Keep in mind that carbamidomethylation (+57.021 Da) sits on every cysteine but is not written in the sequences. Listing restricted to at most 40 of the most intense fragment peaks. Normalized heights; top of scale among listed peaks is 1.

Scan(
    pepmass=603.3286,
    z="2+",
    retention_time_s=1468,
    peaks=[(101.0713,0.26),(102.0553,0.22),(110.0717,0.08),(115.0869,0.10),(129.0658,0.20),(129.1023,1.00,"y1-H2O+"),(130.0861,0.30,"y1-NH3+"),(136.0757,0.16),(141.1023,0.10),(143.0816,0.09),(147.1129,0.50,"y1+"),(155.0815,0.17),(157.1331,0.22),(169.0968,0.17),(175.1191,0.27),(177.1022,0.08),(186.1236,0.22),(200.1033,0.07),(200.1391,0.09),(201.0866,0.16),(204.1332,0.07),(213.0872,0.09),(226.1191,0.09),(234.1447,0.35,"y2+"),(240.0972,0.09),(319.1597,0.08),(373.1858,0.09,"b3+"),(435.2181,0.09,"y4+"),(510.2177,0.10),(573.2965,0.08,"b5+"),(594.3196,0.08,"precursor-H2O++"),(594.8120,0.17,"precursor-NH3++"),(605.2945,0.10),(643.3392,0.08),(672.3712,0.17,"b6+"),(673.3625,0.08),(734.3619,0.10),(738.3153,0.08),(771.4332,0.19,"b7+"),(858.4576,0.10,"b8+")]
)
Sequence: RTDVTVVSNSK (confidence 99%)
Calculated monoisotopic mass: 1204.6412 Da
Mass error: +1.2 ppm
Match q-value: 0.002
Residues the ladder does not order: R1-D3, V4-T5

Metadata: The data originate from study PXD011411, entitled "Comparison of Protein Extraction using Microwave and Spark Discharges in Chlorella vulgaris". Sample organism: Chlorella vulgaris. Recorded for this sample: material: whole cells; treatment: spark discharge; extract: pellet; time: directly processed. The protease used was trypsin. Instrument: Q Exactive, HCD.